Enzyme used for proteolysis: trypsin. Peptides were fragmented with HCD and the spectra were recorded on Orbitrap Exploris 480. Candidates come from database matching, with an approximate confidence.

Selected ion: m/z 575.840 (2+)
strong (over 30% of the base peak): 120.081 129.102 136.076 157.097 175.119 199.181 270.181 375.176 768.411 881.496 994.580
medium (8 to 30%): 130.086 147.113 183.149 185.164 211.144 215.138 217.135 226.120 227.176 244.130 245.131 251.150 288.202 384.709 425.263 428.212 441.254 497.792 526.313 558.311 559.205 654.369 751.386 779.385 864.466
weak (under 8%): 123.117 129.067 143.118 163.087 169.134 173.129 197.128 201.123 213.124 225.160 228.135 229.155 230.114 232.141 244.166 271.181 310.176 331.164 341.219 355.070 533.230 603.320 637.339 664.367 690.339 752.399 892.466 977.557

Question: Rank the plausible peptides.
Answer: (+43.01)-ILLNQTHLR
Conf.: 90%
Alternatives: n/a

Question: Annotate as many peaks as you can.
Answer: [(175.119, "y1"), (288.202, "y2"), (425.263, "y3"), (526.313, "y4"), (654.369, "y5"), (768.411, "y6"), (384.709, "y6²⁺"), (881.496, "y7"), (441.254, "y7²⁺"), (994.580, "y8"), (497.792, "y8²⁺"), (157.097, "b1"), (270.181, "b2"), (637.339, "y5-NH3"), (751.386, "y6-NH3"), (864.466, "y7-NH3"), (977.557, "y8-NH3"), (129.102, "a1"), (199.181, "int. LL-CO"), (227.176, "int. LL"), (228.135, "int. LN"), (230.114, "int. QT"), (251.150, "int. HL"), (341.219, "int. LLN")]

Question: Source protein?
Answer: Translational elongation factor EF-1 alpha (TEF3, A0ABP0DE26, Sporothrix epigloea), residues 450 to 458.

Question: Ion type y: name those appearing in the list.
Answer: y1, y2, y3, y4, y5, y6, y7 and y8.